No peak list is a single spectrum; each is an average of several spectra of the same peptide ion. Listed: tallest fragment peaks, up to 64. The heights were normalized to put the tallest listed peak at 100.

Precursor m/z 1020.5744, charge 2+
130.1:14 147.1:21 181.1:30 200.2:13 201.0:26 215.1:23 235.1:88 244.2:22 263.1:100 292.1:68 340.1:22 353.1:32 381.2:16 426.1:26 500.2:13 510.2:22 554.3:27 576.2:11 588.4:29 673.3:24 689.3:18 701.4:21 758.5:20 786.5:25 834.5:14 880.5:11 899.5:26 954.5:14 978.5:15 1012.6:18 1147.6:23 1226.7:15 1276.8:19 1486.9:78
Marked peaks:
ion	m/z
b2	263.1
a2	235.1
y13	1486.9
y5	588.4
b4	554.3
b3	426.1
y10	1147.6
y2-NH3	244.2
y6	701.4
y1	147.1
y11	1276.8
b10	1226.7
y1-NH3	130.1
y15-H2O++	880.5
Peptide: YVYQPIEGLYLLLITNK
Estimated confidence: confident, 99%
Explained intensity: 52%
Bonds covered: 9 of 16

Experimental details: Sample from Zea mays. How were the ions fragmented? By HCD. Expect fragment mass errors of up to 0.5 m/z.